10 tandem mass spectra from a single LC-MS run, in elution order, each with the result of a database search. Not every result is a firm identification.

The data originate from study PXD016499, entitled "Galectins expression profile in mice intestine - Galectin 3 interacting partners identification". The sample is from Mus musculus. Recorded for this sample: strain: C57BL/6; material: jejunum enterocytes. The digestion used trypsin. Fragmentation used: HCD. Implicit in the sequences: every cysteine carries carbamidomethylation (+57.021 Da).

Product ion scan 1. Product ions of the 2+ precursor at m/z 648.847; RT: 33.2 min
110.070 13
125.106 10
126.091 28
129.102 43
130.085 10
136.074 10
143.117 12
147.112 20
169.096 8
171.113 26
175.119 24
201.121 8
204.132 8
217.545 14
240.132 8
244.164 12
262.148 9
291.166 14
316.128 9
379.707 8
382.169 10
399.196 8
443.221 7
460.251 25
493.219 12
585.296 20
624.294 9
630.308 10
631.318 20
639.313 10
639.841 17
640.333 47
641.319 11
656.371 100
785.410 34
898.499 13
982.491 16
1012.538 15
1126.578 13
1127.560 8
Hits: {"(+42.01)-KNNLEPVPSTR": "90%"}
Formula: C55H93N17O19
Explained intensity: 53%
Protein match: Villin-1 (Vil1, Q62468)
Organism: Mus musculus
Peak identities:
656.37	y6+
640.33	p-NH3++
785.41	y7+
171.11	b1+
460.25	y4+
175.12	y1+
639.84	p-H2O++
1012.54	y9+
898.50	y8+
1126.58	y10+
143.12	a1+
641.32	b5+
382.17	b3-NH3+
624.29	b5-NH3+
399.20	b3+
443.22	y4-NH3+

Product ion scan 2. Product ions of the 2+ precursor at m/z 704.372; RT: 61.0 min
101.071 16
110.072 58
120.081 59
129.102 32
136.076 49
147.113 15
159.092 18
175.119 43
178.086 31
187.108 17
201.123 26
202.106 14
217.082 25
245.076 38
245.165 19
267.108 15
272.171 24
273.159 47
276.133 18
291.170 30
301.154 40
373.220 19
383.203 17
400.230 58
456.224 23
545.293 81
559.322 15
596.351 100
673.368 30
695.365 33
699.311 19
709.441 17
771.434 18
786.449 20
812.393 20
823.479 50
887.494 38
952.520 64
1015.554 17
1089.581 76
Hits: {"(+42.01)-YLHENLPVPQR": "85%"}
Formula: C64H98N18O18
Explained intensity: 62%
Protein match: Delta-1-pyrroline-5-carboxylate synthase (Aldh18a1, Q9Z110)
Organism: Mus musculus
Peak identities:
596.35	y5+
545.29	y9++
1089.58	y9+
952.52	y8+
110.07	immonium H
400.23	y3+
823.48	y7+
136.08	immonium Y
175.12	y1+
301.15	b2-H2O+
695.37	p-H2O++
178.09	a1+
291.17	a2+
456.22	b3+
812.39	b6+
699.31	b5+
709.44	y6+
383.20	y3-NH3+
101.07	immonium Q
267.11	internal-HE

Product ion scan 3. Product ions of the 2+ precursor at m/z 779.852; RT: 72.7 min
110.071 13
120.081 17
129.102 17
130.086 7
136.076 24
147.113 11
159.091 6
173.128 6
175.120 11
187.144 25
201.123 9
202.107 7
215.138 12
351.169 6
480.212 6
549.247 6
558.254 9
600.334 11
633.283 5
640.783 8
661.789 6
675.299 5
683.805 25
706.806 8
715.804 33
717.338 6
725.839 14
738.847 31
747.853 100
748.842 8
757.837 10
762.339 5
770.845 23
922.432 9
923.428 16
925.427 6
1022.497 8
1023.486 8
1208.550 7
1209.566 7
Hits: {"TLNDELEIIEGM(+15.99)K + a calcium ion in place of two protons (+37.947 Da) (site open)": "40%"}
Peak identities:
747.85	p-CH4SO++
187.14	a2+
770.85	p-H2O++
129.10	y1-H2O+
215.14	b2+
147.11	y1+
558.25	y9++
130.09	y1-NH3+
1208.55	b10+
351.17	y3+
480.21	y4+
549.25	y9-H2O++

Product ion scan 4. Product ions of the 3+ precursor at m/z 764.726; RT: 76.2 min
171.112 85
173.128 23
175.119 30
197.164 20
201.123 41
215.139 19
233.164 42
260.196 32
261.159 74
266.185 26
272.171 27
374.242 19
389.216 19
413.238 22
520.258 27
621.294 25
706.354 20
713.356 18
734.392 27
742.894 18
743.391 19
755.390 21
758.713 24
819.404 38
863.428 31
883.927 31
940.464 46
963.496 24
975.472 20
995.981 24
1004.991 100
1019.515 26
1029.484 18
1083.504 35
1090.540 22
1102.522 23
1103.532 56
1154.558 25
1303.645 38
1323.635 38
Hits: {"(+42.01)-LKELESQVSCLEKETSELK": "35%"}
Peak identities:
1004.99	y17++
940.46	y16++
1323.64	y11+
819.40	y14++
260.20	y2+
883.93	y15++
266.19	b2-H2O+
963.50	y8+
995.98	y17-H2O++
758.71	p-H2O+++
413.24	b3+
706.35	y6+

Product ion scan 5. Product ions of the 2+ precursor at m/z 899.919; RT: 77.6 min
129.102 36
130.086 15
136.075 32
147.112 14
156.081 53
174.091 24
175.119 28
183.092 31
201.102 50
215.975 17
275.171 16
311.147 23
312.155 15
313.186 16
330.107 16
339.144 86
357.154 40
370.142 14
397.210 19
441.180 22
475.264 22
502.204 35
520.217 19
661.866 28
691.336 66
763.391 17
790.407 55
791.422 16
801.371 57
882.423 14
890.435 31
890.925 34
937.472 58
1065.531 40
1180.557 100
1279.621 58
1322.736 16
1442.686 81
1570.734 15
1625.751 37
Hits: {"(+42.01)-WQYVDQFVSESGGVR": "85%"}
Formula: C81H115N21O26
Explained intensity: 60%
Protein match: Harmonin (Ush1c, Q9ES64)
Organism: Mus musculus
Peak identities:
1180.56	y11+
339.14	b2-H2O+
1442.69	y13+
691.34	y7+
937.47	y9+
1279.62	y12+
790.41	y8+
201.10	a1+
1065.53	y10+
357.15	b2+
502.20	b3-H2O+
890.93	p-H2O++
136.08	immonium Y
175.12	y1+
475.26	y5+
520.22	b3+
1570.73	y14+

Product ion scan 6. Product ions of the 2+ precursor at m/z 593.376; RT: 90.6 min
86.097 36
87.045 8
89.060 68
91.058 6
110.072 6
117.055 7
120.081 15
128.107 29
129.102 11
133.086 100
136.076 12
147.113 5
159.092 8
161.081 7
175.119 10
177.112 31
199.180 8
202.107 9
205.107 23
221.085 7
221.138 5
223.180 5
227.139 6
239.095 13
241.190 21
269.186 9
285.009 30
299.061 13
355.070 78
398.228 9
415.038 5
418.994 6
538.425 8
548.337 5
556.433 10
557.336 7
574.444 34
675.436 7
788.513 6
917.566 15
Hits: {"(+42.01)-ILEIISSLKK": "35%"}
Peak identities:
86.10	immonium L/I
128.11	a1+
241.19	a2+
917.57	y8+
129.10	y1-H2O+
398.23	b3+
269.19	b2+
675.44	y6+
788.51	y7+
147.11	y1+

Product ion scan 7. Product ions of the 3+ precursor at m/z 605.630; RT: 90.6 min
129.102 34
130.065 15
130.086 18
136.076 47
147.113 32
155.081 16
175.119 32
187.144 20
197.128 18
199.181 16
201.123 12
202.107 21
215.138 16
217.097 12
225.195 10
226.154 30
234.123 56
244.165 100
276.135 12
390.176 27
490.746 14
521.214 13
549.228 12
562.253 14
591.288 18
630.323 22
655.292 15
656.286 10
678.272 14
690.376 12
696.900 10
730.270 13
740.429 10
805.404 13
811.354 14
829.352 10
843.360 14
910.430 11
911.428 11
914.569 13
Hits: {"NFQMIPGVVDGEFLPK with an aluminium ion in place of three protons (+23.958 Da) (unlocalised)": "40%"}
Peak identities:
244.17	y2+
234.12	a2+
129.10	y1-H2O+
147.11	y1+
226.15	y2-H2O+
390.18	b3+
591.29	y11++
130.09	y1-NH3+
811.35	y7-H2O+
521.21	b4+
690.38	y6+
911.43	y8-H2O+ iso1
910.43	y8-H2O+
829.35	y7+

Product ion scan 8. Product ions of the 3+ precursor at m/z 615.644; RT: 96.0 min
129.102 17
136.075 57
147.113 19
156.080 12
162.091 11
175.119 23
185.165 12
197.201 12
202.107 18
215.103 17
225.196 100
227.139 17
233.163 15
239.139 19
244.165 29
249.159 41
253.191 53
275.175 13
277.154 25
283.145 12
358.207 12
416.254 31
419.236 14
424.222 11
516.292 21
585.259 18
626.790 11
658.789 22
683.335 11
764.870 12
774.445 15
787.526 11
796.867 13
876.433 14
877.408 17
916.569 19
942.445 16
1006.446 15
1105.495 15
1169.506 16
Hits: {"(+26.02)-ILYLFYEDM(+15.99)KENPK": "80%"}
Peak identities:
225.20	a2+
136.08	immonium Y
253.19	b2+
249.16	internal-LY-CO
416.25	b3+
244.17	y2+
277.15	internal-LY
658.79	y10++
147.11	y1+
585.26	y9++
129.10	y1-H2O+
227.14	y2-NH3+
877.41	y7+
1169.51	y9+
942.45	y8-CH4SO+
1006.45	y8+
796.87	y12++
764.87	y12-CH4SO++
358.21	y3+
626.79	y10-CH4SO++
424.22	internal-YLF

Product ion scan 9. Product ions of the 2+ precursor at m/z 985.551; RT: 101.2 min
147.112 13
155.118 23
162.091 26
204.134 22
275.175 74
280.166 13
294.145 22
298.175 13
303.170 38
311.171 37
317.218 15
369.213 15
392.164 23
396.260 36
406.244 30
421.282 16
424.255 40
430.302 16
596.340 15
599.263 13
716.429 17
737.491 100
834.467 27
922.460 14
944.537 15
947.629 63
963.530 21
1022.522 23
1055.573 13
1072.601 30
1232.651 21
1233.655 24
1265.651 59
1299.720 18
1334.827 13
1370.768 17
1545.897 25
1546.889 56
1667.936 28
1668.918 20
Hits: {"(+26.02)-LYPSLANIQEVSANIAIK": "35%"}
Peak identities:
275.18	a2+
303.17	b2+
1072.60	y10+
1667.94	y16+
834.47	y16++
1299.72	y12+
1370.77	y13+
716.43	y7+
944.54	y9+
369.21	internal-PSLA
596.34	internal-PSLANI
147.11	y1+
280.17	internal-PSL-H2O
298.18	internal-PSL
1055.57	y10-NH3+

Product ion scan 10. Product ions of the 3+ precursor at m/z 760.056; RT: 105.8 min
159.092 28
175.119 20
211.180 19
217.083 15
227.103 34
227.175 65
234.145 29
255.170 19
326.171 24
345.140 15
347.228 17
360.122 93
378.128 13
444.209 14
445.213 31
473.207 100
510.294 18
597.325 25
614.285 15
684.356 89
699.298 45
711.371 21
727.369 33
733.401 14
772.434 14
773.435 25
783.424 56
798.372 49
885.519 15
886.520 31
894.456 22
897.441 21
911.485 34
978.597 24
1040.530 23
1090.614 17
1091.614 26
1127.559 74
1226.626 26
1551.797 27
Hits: {"(+42.01)-LVPDM(+15.99)IPEVVSEQVSSYLSK": "75%"}
Peak identities:
473.21	internal-PDM(+15.99)I
360.12	internal-PDM(+15.99)
684.36	y6+
1127.56	y10+
227.18	a2+
783.42	y7+
699.30	internal-PDM(+15.99)IPE
911.49	y8+
227.10	internal-PE
727.37	b6+
234.15	y2+
1551.80	y14+
1226.63	y11+
597.33	y5+
326.17	internal-PEV
1040.53	y9+
894.46	y8-NH3+
255.17	b2+
510.29	y4+
347.23	y3+
217.08	internal-SE
345.14	internal-SEQ
614.29	b5+
444.21	internal-VSEQ